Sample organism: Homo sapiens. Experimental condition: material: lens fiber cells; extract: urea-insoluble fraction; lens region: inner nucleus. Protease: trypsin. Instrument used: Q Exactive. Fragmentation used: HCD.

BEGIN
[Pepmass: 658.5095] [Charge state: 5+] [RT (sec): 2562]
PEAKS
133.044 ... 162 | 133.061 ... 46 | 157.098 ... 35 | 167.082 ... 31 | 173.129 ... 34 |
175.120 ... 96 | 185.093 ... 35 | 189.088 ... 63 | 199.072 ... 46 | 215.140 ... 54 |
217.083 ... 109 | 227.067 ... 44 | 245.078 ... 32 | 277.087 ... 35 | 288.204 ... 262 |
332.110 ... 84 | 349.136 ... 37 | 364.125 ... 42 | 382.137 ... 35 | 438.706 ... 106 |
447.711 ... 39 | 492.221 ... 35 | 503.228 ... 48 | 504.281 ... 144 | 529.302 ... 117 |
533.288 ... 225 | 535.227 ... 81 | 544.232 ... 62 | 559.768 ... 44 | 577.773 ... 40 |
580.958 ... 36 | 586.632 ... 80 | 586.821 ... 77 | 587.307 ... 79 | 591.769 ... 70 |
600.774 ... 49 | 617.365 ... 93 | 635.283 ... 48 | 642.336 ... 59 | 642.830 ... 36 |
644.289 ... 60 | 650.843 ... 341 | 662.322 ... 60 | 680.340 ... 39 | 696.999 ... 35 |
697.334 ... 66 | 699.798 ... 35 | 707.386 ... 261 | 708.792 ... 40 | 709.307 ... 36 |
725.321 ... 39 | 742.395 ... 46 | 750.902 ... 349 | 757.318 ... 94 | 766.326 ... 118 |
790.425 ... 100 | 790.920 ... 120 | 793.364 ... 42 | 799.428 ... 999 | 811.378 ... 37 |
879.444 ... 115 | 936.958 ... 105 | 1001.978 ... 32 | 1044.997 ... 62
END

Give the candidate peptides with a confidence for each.
1. EDHKGLMM(ox)ELSEDC(cam)PSIQDRFHLSEIR: 95%

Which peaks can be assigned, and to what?
- 799.428: y13++
- 750.902: y12++
- 650.843: y10++
- 288.204: y2+
- 707.386: y11++
- 533.288: y13+++
- 133.044: imm(C(cam))
- 504.281: y4+
- 790.920: y13-NH3++
- 766.326: b13++
- 529.302: y8++
- 879.444: y14++
- 217.083: a2+
- 936.958: y15++
- 790.425: y13-H2O++
- 175.120: y1+
- 757.318: b13-H2O++
- 617.365: y5+
- 332.110: internal SED
- 535.227: b9-H2O++
- 586.632: y14+++
- 591.769: b10-H2O++
- 697.334: y17+++ iso1
- 544.232: b9++
- 1044.997: y17++
- 662.322: b6-H2O+
- 644.289: b11++
- 642.336: y10-NH3++
- 600.774: b10++
- 635.283: b11-H2O++
- 742.395: y12-NH3++
- 227.067: b2-H2O+
- 364.125: b3-H2O+
- 793.364: b7-H2O+
- 680.340: b6+
- 811.378: b7+
- 185.093: internal PS
- 382.137: b3+
- 492.221: b4-H2O+
- 277.087: internal M(ox)E
- 157.098: internal PS-CO
- 696.999: y17+++
- 245.078: b2+
- 167.082: internal PS-H2O

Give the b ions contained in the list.
b2, b3, b6, b7, b9, b10, b11 and b13.

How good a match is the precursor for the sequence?
Theoretical m/z = 658.5075, thus error = +3.1 ppm.